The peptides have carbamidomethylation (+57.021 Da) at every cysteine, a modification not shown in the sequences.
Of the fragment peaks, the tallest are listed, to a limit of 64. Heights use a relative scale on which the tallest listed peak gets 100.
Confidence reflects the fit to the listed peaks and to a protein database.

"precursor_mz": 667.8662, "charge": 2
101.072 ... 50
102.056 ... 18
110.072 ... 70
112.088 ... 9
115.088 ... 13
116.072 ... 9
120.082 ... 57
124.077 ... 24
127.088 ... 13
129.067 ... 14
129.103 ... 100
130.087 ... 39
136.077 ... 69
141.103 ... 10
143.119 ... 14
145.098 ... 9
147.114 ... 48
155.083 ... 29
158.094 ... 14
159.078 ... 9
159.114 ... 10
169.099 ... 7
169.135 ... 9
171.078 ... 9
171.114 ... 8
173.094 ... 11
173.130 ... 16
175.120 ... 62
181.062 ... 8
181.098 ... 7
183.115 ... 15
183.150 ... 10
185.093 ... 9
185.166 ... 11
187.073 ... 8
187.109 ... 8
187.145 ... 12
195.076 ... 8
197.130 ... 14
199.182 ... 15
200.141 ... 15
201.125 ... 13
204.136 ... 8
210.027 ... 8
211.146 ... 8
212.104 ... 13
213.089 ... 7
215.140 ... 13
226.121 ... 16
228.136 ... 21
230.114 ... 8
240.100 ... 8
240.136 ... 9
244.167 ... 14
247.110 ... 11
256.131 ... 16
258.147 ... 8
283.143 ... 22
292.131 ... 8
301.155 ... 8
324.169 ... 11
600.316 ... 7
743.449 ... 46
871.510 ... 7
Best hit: ATQYQPLTASVR (prob. 0.90)
Modifications: none; Calculated mass: 1333.6990 Da; Precursor mass error: +14.1 ppm; Backbone bonds with an ion: 5 of 11; Source protein: Protein 4.2 (Epb42, A6HPL9); Position in protein: 596-607; Organism: Rattus norvegicus; Stretches of unproven order: A1-T2, P6-V11
Ions assigned:
m/z 101.072: Imm-Q
m/z 112.088: Imm-R-17
m/z 136.077: Imm-Y
m/z 145.098: a2
m/z 155.083: b2-18
m/z 158.094: y1-17
m/z 173.094: b2
m/z 175.120: y1
m/z 240.136: internal ASV-18
m/z 258.147: internal ASV
m/z 283.143: b3-18
m/z 301.155: b3
m/z 743.449: y7
m/z 871.510: y8

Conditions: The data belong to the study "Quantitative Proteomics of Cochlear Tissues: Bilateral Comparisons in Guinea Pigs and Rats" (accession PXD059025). The study's record names Rattus norvegicus and Cavia porcellus. Recorded for this sample: run type: fraction series; material: cochlea (whole tissue); health: healthy; extract: SDS-PAGE in-gel trypsin digest; fraction: gel slice 4. Proteins were subjected to digestion with trypsin. Measured on Q Exactive (HCD).